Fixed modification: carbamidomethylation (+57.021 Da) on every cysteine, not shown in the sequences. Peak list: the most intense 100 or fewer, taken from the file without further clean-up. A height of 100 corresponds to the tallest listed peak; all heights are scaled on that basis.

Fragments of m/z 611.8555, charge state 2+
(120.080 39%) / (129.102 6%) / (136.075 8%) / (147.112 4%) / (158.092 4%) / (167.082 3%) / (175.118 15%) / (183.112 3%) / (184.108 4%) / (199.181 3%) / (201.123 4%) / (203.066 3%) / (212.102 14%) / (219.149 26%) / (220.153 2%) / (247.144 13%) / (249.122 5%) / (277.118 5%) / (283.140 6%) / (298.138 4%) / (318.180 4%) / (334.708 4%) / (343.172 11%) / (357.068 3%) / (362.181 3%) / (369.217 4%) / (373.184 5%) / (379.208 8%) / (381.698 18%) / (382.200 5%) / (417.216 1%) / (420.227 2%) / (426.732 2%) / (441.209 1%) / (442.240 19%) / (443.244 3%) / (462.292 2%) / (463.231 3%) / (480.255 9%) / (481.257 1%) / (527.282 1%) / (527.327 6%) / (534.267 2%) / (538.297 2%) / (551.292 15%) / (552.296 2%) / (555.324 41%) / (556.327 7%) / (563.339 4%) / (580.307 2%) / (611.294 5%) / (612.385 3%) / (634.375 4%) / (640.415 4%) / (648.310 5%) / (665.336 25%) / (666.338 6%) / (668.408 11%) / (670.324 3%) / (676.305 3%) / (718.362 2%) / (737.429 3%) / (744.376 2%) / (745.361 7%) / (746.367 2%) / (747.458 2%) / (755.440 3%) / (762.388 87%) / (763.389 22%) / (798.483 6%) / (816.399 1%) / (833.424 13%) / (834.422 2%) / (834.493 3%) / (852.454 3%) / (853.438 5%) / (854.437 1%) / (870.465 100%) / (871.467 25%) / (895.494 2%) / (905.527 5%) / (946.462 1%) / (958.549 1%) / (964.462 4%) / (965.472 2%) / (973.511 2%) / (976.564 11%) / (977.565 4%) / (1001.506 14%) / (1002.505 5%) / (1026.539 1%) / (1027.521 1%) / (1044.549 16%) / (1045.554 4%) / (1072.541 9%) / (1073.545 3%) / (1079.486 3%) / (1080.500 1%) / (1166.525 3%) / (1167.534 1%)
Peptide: FVAASLATTLTK [98%]
Elemental formula: C56H95N13O17 | Monoisotopic mass: 1221.6969 Da | Intensity explained: 16% | Bonds covered: 8 of 11 | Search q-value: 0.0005 | Neutral mass: 1221.696 Da | Peptide ends: one end was not made by the enzyme
Annotated peaks: 120.08: immonium F, 219.15: a2, 247.14: b2, 976.56: y10, 129.10: y1-H2O, 905.53: y9, 634.38: y6, 318.18: b3, 563.34: y5, 977.57: y10 isotope, 147.11: y1, 834.49: y8, 462.29: y4, 220.15: a2 isotope, 747.46: y7, 958.55: y10-H2O

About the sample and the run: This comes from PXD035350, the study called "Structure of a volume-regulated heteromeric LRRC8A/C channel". Organisms in this study: Homo sapiens and Mus musculus. Peptides were produced with trypsin as the protease. Data were collected on Orbitrap Exploris 480.